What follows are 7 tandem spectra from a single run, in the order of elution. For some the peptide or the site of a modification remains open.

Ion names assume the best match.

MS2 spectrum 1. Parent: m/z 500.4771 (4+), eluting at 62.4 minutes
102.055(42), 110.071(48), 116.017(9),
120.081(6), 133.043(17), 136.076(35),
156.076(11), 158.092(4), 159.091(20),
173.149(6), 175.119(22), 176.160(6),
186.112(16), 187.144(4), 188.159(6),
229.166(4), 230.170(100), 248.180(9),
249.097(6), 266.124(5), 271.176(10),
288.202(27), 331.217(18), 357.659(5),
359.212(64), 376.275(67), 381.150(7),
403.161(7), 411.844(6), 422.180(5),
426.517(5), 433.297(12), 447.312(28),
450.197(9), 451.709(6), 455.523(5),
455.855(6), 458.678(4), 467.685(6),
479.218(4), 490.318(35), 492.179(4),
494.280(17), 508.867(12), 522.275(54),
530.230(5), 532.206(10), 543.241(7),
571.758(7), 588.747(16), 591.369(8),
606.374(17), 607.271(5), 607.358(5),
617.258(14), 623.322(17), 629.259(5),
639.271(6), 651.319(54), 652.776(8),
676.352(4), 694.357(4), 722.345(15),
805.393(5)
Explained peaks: 376.275 is y1 +K[TMT6plex]; 447.312 is y2 +A; 532.206 is y6(2+); 588.747 is y7(2+) +L; 639.271 is y8(2+) +T; 359.212 is b1 +[TMT6plex]-E; 522.275 is b2 +Y; 651.319 is b3 +E; 805.393 is b5-H2O; 331.217 is a1; 494.280 is a2; 623.322 is a3; 102.055 is imm(E); 133.043 is imm(C(cam)); 136.076 is imm(Y); 230.170 is intact tag
Candidate: [TMT6plex]-EYEATLEEC[Carbamidomethyl]C[Carbamidomethyl]AK[TMT6plex] + a calcium ion in place of two protons (+37.947 Da) (site open)
Conf.: probable, 90%
Competing matches: none
Precursor neutral mass: 1997.879 Da

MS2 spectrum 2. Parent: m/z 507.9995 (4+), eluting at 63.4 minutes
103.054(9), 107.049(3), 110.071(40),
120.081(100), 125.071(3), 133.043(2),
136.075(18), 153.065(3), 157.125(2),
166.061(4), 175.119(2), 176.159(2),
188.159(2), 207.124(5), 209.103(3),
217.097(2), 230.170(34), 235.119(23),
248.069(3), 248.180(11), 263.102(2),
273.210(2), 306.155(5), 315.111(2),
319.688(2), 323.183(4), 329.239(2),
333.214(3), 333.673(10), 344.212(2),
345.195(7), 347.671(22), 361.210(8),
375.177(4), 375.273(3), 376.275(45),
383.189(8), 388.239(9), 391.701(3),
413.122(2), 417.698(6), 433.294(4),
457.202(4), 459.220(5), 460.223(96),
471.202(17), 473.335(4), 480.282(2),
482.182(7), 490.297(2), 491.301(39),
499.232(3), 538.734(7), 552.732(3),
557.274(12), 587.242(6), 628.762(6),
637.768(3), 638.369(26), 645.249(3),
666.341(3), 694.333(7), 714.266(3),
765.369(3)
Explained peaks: none
Candidate: unassigned
Precursor neutral mass: 2027.969 Da

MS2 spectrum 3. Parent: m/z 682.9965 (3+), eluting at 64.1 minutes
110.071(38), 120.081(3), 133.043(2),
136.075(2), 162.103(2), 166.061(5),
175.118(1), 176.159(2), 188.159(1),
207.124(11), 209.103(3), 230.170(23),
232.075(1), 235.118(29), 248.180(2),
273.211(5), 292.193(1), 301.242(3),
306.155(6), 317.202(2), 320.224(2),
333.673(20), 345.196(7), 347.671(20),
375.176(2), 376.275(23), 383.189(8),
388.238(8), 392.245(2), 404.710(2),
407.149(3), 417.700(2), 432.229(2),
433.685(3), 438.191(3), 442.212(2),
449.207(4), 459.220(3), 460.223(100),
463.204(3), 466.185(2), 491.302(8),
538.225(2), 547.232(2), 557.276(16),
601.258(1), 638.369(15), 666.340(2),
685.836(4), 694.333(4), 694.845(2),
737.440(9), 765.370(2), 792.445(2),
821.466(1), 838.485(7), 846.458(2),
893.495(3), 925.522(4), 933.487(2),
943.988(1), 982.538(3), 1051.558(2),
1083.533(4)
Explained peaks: 376.275 is y1 +K[TMT6plex]; 491.302 is y2 +D; 638.369 is y3 +F; 737.440 is y4 +V; 838.485 is y5 +T; 925.522 is y6 +S; 345.196 is b1 +[TMT6plex]-D; 460.223 is b2 +D; 821.466 is y5-NH3; 442.212 is b2-H2O; 317.202 is a1; 432.229 is a2; 209.103 is int HA; 232.075 is int AC[Carbamidomethyl]; 110.071 is imm(H); 120.081 is imm(F); 133.043 is imm(C(cam)); 136.075 is imm(Y); 230.170 is intact tag
Candidate: [TMT6plex]-DDQ[Deamidated]HAC[Carbamidomethyl]YSTVFDK[TMT6plex] picked at isotope +2
Conf.: favoured, 80%
Competing matches: [TMT6plex]-DDQHAC[Carbamidomethyl]YSTVFDK[TMT6plex] picked at isotope +3 (outside chance, 5%)
Either deamidation, or the instrument picked a heavier isotope.
Precursor neutral mass: 2045.968 Da (M+2 peak)

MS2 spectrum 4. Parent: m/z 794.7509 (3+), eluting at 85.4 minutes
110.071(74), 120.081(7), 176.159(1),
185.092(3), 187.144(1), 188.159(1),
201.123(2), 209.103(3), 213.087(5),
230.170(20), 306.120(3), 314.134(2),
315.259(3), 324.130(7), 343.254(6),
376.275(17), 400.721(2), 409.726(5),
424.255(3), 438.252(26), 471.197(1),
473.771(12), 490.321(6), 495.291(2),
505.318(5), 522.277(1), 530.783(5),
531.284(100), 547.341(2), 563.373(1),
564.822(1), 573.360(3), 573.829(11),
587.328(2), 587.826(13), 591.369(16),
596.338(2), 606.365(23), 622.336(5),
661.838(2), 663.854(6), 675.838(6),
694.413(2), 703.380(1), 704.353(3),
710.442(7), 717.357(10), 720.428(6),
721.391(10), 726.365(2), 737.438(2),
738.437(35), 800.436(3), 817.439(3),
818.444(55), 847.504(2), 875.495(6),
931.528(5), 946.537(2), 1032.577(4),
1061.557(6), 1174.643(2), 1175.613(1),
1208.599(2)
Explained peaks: none
Candidate: no peptide assigned
Precursor neutral mass: 2381.231 Da

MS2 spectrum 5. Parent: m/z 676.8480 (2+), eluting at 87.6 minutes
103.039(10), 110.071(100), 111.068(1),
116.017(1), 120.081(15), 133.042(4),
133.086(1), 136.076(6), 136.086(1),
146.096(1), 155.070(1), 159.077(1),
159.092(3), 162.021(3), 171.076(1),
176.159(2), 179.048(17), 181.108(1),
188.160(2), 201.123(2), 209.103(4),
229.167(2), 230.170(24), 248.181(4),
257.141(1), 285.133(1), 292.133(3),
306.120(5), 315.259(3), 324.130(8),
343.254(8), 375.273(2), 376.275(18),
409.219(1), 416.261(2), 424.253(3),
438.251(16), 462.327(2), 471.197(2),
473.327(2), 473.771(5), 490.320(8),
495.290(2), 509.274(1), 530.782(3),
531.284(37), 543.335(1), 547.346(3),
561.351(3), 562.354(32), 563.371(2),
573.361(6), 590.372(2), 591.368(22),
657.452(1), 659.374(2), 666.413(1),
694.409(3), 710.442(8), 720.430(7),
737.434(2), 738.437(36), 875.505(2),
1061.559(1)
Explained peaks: 179.048 is y1 +C[Carbamidomethyl]; 292.133 is y2 +I; 343.254 is b1 +[TMT6plex]-L; 490.320 is b2 +F; 591.368 is b3 +T; 738.437 is b4 +F; 438.251 is b5(2+) +H; 473.771 is b6(2+) +A; 1061.559 is b7 +D; 531.284 is b7(2+); 573.361 is b3-H2O; 720.430 is b4-H2O; 315.259 is a1; 462.327 is a2; 563.371 is a3; 710.442 is a4; 181.108 is int HA-CO; 209.103 is int HA; 257.141 is int FH-CO; 285.133 is int FH; 324.130 is int HAD; 471.197 is int FHAD; 110.071 is imm(H); 120.081 is imm(F); 133.042 is imm(C(cam)); 230.170 is intact tag
Candidate: [TMT6plex]-LFTFHADIC[Carbamidomethyl]
Conf.: uncertain, 50%
Competing matches: [TMT6plex]-LFTFHADLC[Carbamidomethyl] (uncertain, 50%)
The I/L forms fit the peaks equally well.
Precursor neutral mass: 1351.681 Da

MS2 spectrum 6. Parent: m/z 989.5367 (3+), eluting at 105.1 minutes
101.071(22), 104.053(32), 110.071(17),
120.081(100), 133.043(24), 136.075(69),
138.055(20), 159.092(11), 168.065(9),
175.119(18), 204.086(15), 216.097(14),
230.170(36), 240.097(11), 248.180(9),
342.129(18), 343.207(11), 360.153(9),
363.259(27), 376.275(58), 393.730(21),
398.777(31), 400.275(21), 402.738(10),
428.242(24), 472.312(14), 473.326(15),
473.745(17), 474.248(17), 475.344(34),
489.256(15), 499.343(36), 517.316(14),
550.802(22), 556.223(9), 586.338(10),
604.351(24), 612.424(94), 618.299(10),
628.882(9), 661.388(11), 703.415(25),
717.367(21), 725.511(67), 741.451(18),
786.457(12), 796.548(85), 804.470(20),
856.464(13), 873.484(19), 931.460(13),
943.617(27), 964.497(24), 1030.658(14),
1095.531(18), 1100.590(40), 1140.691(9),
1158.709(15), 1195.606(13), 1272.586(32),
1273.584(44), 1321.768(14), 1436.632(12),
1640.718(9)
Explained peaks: none
Candidate: no reliable match
Precursor neutral mass: 2965.588 Da

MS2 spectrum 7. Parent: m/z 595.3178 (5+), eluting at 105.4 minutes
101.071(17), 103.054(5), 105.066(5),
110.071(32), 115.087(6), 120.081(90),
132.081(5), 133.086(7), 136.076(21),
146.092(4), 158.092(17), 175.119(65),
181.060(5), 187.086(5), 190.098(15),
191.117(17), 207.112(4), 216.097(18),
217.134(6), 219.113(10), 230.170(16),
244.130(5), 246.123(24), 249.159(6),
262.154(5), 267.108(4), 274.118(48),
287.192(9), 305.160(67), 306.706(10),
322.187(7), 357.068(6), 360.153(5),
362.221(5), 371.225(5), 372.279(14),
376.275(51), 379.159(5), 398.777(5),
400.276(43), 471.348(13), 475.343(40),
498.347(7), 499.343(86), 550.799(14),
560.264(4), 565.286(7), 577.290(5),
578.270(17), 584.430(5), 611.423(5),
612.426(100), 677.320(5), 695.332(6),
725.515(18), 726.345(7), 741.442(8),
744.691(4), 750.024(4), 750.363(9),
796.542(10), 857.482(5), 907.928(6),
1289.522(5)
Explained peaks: 376.275 is y1 +K[TMT6plex]; 475.343 is y2 +V; 306.706 is y3(2+) +H; 741.442 is y4 +E; 371.225 is y4(2+); 907.928 is y12(2+); 677.320 is y14(3+) +SQ; 726.345 is y15(3+) +F; 750.024 is y16(3+) +A; 287.192 is b1 +[TMT6plex]-G; 400.276 is b2 +L; 499.343 is b3 +V; 612.426 is b4 +L; 725.515 is b5 +I; 796.542 is b6 +A; 362.221 is y4-H2O(2+); 372.279 is a2; 471.348 is a3; 584.430 is a4; 191.117 is int AF-CO; 216.097 is int SQ; 219.113 is int AF; 267.108 is int EH; 379.159 is int SQY; 101.071 is imm(Q); 110.071 is imm(H); 120.081 is imm(F); 136.076 is imm(Y); 230.170 is intact tag; 750.363 is y16(3+) M+1
Candidate: [TMT6plex]-GLVLIAFSQYLQQC[Carbamidomethyl]PFDEHVK[TMT6plex] with a sodium ion in place of a proton (+21.982 Da); the site is not settled
Conf.: probable, 90%
Competing matches: none
Precursor neutral mass: 2971.553 Da

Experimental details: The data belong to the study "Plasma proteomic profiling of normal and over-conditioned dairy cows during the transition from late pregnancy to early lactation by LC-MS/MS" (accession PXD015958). In terms of species, the sample is from Bos taurus. The study asks how the plasma proteome of dairy cows changes during the transition from late pregnancy to early lactation, and whether it differs between over-conditioned (high body condition score) and normal cows. Plasma from 5 cows per group at days -49, +7 and +21 relative to calving was measured by TMT 10plex quantitative proteomics, with a pooled internal standard in each plex. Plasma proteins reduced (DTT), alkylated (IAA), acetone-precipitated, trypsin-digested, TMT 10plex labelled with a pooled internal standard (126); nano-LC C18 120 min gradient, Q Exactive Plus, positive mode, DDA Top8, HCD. Sample details: strain: Holstein; material: blood plasma. The enzyme used for digestion was trypsin. Acquisition instrument: Q Exactive Plus.